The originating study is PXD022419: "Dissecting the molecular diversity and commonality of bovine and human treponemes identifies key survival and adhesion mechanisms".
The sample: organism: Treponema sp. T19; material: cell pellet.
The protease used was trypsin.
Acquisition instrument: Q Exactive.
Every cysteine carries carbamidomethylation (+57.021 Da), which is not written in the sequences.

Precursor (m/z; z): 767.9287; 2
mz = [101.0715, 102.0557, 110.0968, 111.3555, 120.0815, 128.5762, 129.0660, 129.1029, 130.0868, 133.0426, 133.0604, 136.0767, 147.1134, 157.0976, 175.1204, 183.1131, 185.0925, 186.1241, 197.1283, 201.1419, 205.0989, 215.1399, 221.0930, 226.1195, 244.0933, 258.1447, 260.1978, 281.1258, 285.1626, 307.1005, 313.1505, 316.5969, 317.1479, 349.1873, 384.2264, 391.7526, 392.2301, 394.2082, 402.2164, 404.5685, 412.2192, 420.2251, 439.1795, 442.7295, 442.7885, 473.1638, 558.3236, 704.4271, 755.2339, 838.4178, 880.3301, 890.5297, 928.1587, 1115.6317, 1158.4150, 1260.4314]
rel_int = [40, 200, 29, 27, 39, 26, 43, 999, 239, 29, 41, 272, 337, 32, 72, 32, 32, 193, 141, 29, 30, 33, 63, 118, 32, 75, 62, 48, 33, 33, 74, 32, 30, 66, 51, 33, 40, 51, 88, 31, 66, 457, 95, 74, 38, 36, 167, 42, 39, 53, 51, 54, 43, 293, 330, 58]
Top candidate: YGKAPQSVTETLIK (prob. 0.99)
Modified residues: none; Calculated mass: 1533.8403 Da; Precursor error: +1.7 ppm; Intensity explained: 62%; Backbone bonds with an ion: 7 of 13; From protein: Elongation factor G (fusA, A0AA87NRK8); Position in protein: 671-684; Measured neutral mass: 1533.843 Da
Ion assignments: y1-H2O (129.1029); b4 (420.2251); y1 (147.1134); y10 (1115.6317); imm(Y) (136.0767); y1-NH3 (130.0868); imm(E) (102.0557); y10^2 (558.3236); b4-H2O (402.2164); PQS internal (313.1505); b3 (349.1873); PQSV internal (412.2192); b2 (221.0930); y2 (260.1978); y8 (890.5297); y6 (704.4271); imm(Q) (101.0715); a4 (392.2301)